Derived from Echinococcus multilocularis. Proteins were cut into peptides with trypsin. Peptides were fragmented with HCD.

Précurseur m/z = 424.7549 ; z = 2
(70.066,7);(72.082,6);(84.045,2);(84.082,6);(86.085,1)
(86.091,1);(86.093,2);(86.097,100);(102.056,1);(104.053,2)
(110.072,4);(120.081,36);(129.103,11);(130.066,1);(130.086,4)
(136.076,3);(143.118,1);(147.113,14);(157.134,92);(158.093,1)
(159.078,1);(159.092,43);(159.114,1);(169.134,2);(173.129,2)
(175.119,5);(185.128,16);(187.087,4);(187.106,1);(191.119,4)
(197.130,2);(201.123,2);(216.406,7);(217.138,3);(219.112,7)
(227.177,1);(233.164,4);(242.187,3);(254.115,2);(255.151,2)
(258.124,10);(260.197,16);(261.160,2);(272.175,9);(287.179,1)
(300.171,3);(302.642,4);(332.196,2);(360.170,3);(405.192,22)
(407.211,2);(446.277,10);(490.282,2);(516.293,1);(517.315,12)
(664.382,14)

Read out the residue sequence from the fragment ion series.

A neutral mass of 847.495 Da follows from the precursor at m/z 424.7549 with charge 2+.

Starting from water plus a proton (19.018), the y series reads from the C-terminus:
y1 147.113: +128.095 = K
y2 260.197: +113.084 = L/I
y3 446.277: +186.080 = W
y4 517.315: +71.038 = A
y5 664.382: +147.067 = F
Gap from the last y ion to MH+: 184.12 = possibly A + L/I (order not shown)

We read the b series from the N-terminus, starting from a proton (1.007):
b2 185.128: +184.121 = possibly A + L/I (order not shown)
b3 332.196: +147.068 = F

What the steps support is {184.121}FAWLK; they leave the rest open. L = Leu or Ile.

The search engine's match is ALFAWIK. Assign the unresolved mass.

The gap of 184.121 is AL, calculated 184.121.
Total: 847.496 Da calculated, 847.495 Da from the precursor.

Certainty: almost certain
Peak identities: {"y(1)": 147.113, "y(2)": 260.197, "y(3)": 446.277, "y(4)": 517.315, "y(5)": 664.382, "b(2)": 185.128, "b(3)": 332.196, "y(1)-H2O": 129.103, "y(1)-NH3": 130.086, "y(2)-H2O": 242.187, "a(2)": 157.134, "int(FA-CO)": 191.119, "int(FA)": 219.112, "int(LF-CO)": 233.164, "int(AW)": 258.124, "int(LF)": 261.160, "int(WI-CO)": 272.175, "int(WI)": 300.171, "int(FAW)": 405.192, "K-NH3 immonium": 84.082, "L/I immonium": 86.097, "F immonium": 120.081, "W immonium": 159.092}